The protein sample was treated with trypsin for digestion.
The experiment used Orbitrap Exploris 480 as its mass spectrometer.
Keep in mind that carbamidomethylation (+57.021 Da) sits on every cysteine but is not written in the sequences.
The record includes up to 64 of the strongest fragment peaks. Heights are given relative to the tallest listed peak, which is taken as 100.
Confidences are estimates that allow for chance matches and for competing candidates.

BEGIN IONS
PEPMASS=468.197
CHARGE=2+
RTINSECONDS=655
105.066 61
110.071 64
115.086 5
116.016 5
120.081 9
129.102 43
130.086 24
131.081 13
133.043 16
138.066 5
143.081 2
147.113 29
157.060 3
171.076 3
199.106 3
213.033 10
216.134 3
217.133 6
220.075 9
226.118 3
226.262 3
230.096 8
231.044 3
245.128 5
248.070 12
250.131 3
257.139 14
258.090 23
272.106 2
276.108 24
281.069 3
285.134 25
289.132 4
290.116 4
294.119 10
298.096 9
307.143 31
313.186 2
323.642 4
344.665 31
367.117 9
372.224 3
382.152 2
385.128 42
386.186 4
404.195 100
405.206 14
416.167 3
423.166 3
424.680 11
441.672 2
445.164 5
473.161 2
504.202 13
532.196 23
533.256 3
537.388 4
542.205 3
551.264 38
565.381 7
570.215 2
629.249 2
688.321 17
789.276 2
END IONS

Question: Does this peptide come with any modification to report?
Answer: No modifications to list.

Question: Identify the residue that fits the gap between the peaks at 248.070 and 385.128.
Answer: The separation is 137.058, consistent with histidine (H) at residue mass 137.059.

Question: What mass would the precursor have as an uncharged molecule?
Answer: Multiplying (m/z − 1.00728) by 2 gives a neutral mass of 934.379 Da.

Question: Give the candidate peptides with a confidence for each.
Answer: SCHFPCK (0.99)

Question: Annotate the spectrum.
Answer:
110.071	imm H
120.081	imm F
129.102	y1-H2O
130.086	y1-NH3
133.043	imm C(cam)
147.113	y1
217.133	internal-FP-CO
220.075	a2
230.096	internal-PC-CO
245.128	internal-FP
248.070	b2
257.139	internal-HF-CO
258.090	internal-PC
285.134	internal-HF
289.132	y2-H2O
290.116	y2-NH3
298.096	internal-CH
307.143	y2
344.665	y5++
367.117	b3-H2O
385.128	b3
386.186	y3-H2O
404.195	y3
416.167	y6-NH3++
424.680	y6++
445.164	internal-CHF
504.202	a4
532.196	b4
533.256	y4-H2O
551.264	y4
629.249	b5
688.321	y5
789.276	b6

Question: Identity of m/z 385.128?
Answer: m/z 385.128 = b3; the first 3 residues (SCH), charge 1+.

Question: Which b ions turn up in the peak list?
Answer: b2, b3, b4, b5 and b6.